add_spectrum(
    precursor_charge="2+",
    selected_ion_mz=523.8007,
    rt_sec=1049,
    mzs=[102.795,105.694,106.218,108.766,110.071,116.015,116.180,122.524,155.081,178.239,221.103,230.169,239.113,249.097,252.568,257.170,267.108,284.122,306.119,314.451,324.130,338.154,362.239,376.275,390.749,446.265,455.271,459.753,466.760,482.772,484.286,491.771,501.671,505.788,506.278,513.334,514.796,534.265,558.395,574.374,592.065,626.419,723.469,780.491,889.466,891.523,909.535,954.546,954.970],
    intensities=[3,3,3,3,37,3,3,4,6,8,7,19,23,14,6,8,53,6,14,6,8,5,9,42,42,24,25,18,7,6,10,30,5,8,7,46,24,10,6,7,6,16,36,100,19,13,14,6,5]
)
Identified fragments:
m/z 110.07: Imm-H
m/z 155.08: int. GP
m/z 230.17: whole tag
m/z 239.11: a2
m/z 249.10: b2-18
m/z 267.11: b2
m/z 284.12: int. EGP
m/z 306.12: b3-18
m/z 324.13: b3
m/z 362.24: y4^2
m/z 376.28: y1
m/z 390.75: y5^2
m/z 446.27: y6-18^2
m/z 455.27: y6^2
m/z 513.33: y2
m/z 514.80: prec-18^2
m/z 534.27: b5
m/z 626.42: y3
m/z 723.47: y4
m/z 780.49: y5
m/z 891.52: y6-18
m/z 909.54: y6
Best match: HEGPLHK(tmt) - 99%
Explained intensity: 74% | Bond coverage: 6 of 6 | Precursor neutral mass: 1045.587 Da | Stretches of unproven order: none

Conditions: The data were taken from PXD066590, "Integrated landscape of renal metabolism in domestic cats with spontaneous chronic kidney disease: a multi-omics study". Sample source (organism): Felis catus. Sample conditions: material: kidney cortex. The digestion used trypsin. The instrument was Orbitrap Fusion Lumos.